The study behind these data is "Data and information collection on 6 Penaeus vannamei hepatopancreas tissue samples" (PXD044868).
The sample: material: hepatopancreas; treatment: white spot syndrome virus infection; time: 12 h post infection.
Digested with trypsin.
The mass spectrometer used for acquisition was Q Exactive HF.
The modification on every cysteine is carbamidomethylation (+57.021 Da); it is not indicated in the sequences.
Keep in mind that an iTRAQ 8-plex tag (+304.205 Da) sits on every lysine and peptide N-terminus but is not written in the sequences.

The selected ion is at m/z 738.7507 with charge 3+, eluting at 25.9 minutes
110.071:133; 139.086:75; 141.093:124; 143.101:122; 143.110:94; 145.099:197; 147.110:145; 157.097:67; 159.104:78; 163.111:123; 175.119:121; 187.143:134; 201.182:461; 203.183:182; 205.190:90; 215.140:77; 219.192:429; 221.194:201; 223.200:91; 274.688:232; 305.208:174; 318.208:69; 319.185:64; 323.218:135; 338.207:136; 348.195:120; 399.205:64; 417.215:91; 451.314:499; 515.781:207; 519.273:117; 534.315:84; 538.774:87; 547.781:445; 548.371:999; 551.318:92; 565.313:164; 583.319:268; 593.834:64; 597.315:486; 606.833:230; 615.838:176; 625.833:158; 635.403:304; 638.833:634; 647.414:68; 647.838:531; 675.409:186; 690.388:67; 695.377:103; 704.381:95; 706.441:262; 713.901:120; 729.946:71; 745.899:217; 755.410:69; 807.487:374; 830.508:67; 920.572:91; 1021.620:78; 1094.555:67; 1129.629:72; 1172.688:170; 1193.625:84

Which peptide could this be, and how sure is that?
RVDM[Oxidation]QSGVTITASPK
How sure: 99%
Not ruled out: none close

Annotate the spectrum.
y1	451.314
y2	548.371
y2 2+	274.688
y3	635.403
y3 2+	318.208
y4	706.441
y5	807.487
y6	920.572
y7	1021.620
b3	675.409
b3 2+	338.207
b6 2+	519.273
b7	1094.555
b7 2+	547.781
b8	1193.625
b8 2+	597.315
b9 2+	647.838
b10 2+	704.381
b7-H2O 2+	538.774
b8-CH4SO	1129.629
b9-H2O 2+	638.833
b10-H2O 2+	695.377
b11-H2O 2+	745.899
a3	647.414
internal GV	157.097
internal TI-CO	187.143
internal TI	215.140

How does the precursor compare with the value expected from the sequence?
The m/z calculates to 738.7506, so the error is +0.2 ppm.

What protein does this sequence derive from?
Large ribosomal subunit protein uL6 (C7M84_012388, A0A3R7M1R2), residues 126 to 140.

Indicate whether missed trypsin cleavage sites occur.
Count: 1. Location: after R1.